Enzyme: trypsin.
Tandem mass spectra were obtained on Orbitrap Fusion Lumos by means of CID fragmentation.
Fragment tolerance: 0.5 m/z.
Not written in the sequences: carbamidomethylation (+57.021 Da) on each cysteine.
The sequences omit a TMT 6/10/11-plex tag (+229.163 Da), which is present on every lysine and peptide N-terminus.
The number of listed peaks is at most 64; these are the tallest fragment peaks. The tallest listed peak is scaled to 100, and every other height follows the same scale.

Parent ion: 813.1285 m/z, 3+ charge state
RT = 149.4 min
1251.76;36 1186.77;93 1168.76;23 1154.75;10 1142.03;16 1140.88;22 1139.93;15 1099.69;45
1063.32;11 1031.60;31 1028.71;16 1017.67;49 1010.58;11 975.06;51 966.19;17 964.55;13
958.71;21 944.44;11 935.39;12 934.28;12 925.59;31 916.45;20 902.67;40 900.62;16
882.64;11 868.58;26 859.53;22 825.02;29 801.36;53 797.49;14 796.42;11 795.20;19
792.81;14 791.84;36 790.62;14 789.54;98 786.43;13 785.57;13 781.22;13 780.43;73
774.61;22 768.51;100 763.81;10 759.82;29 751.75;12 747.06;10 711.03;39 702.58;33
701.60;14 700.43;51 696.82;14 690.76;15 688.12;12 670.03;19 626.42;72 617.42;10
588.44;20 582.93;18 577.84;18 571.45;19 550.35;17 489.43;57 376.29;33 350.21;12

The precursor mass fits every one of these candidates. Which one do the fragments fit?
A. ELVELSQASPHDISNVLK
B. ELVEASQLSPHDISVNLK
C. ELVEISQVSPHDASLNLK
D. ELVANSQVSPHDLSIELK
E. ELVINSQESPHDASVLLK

The peptide is ELVELSQASPHDISNVLK (A). Matched b and y ion counts: 26 for A, 23 for B, 9 for C, 8 for D and 11 for E.

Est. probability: 99%
Ion assignments: 376.29 = y1, 489.43 = y2, 571.45 = b3, 588.44 = y3, 626.42 = y9++, 670.03 = y10++, 700.43 = b4, 701.60 = b4 M+1, 702.58 = y4, 711.03 = b11++, 768.51 = b12++, 785.57 = a5, 789.54 = y5, 790.62 = y5 M+1, 825.02 = b13++, 859.53 = b14-H2O++, 868.58 = b14++, 882.64 = b6-H2O, 900.62 = b6, 902.67 = y6, 925.59 = b15++, 934.28 = y15++, 966.19 = b16-H2O++, 975.06 = b16++, 1010.58 = b7-H2O, 1017.67 = y7, 1028.71 = b7, 1031.60 = b17++, 1099.69 = b8, 1154.75 = y8, 1186.77 = b9, 1251.76 = y9